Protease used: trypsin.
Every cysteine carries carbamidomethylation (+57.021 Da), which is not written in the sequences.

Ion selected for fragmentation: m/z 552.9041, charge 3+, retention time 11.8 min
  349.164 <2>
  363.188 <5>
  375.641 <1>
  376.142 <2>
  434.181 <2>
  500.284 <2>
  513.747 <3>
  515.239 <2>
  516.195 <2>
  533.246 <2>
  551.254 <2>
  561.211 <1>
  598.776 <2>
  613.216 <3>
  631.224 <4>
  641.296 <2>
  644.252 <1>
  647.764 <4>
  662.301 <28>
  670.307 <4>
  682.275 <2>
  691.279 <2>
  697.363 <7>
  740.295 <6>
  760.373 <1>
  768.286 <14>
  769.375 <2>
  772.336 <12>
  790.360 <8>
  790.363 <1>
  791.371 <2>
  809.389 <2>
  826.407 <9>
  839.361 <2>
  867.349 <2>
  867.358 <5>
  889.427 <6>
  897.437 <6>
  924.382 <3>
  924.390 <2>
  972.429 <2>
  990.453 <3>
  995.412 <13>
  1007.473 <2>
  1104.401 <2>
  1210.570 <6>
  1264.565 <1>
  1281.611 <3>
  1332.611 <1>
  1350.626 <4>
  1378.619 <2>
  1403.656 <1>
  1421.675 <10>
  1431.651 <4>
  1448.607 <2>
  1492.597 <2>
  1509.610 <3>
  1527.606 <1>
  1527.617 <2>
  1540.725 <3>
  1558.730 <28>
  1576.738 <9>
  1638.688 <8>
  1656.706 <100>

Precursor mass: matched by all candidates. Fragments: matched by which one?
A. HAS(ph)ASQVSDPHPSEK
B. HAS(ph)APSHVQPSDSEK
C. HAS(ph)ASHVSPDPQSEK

Which one? B, HAS(ph)APSHVQPSDSEK. b and y ions matched in the spectrum: 8 for A, 15 for B and 7 for C.

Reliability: 99%
What each peak is:
| m/z | ion |
|---|---|
| 1656.706 | parent |
| 662.301 | y6 |
| 768.286 | b7 |
| 995.412 | b9 |
| 1421.675 | y14-H3PO4 |
| 790.360 | y7 |
| 897.437 | b9-H3PO4 |
| 1210.570 | y11 |
| 889.427 | y8 |
| 363.188 | y3 |
| 631.224 | b6 |
| 670.307 | b7-H3PO4 |
| 1350.626 | y13-H3PO4 |
| 647.764 | b12++ |
| 1281.611 | y12 |
| 613.216 | b6-H2O |
| 513.747 | y9++ |
| 349.164 | b4-H3PO4 |
| 1448.607 | y13 |
| 516.195 | internal-PSDSE |
| 839.361 | a8 |
| 434.181 | b8++ |
| 867.349 | b8 |
| 769.375 | b8-H3PO4 |
| 598.776 | b12-H3PO4++ |
| 1492.597 | b14-H2O |
| 691.279 | b13++ |
| 533.246 | b6-H3PO4 |
| 682.275 | b13-H2O++ |
| 375.641 | b7-H2O++ |